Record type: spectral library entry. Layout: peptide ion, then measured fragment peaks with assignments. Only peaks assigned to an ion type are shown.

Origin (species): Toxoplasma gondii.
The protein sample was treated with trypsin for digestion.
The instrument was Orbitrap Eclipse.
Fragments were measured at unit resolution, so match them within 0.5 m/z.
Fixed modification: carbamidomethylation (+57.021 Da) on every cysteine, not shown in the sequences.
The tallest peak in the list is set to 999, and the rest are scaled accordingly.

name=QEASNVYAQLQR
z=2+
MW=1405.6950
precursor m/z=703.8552
#MZ,INTENSITY,Ion
136.07,138,imm Y
175.13,247,y1
230.13,189,a2
240.11,154,b2-H2O
258.12,190,b2
312.10,184,b3-NH3
329.24,101,b3
399.14,112,b4-NH3
416.30,151,b4 or y3
513.19,106,b5-NH3
544.36,176,y4
612.40,386,b6-NH3
613.42,147,b6-NH3 13C
615.43,391,y5
616.38,153,y5 13C
695.15,999,precursor-H2O 2+
778.51,769,y6
779.52,459,y6 13C
877.61,249,y7
878.61,118,y7 13C
991.64,233,y8
992.69,119,y8 13C
1078.66,214,y9
1079.67,115,y9 13C
1149.74,378,y10
1150.70,288,y10 13C
Assignment confidence: 99%

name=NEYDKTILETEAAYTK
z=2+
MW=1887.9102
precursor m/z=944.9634
#MZ,INTENSITY,Ion
129.14,450,y1-H2O
136.10,525,imm Y
147.09,300,y1
216.13,407,a2
226.10,231,b2-H2O
244.13,999,b2
248.17,512,y2
407.26,650,b3
408.18,224,b3 13C
411.29,553,y3
482.27,335,y4
522.25,355,b4
553.38,544,y5
668.97,314,b11 2+
684.40,301,y12 2+
704.61,386,b12 2+
734.45,258,b6-NH3
751.43,580,b6
783.51,559,y7
823.76,567,y14 2+
846.57,288,b7-H2O
864.48,340,b7
912.63,609,y8
913.55,340,y8 13C
936.36,938,precursor-H2O 2+
1025.67,909,y9
1026.64,553,y9 13C
1138.71,576,y10
1139.76,397,y10 13C
1239.77,776,y11
1240.76,740,y11 13C
1367.93,248,y12
1368.93,252,y12 13C
1482.96,335,y13
1483.90,250,y13 13C
Assignment confidence: 99%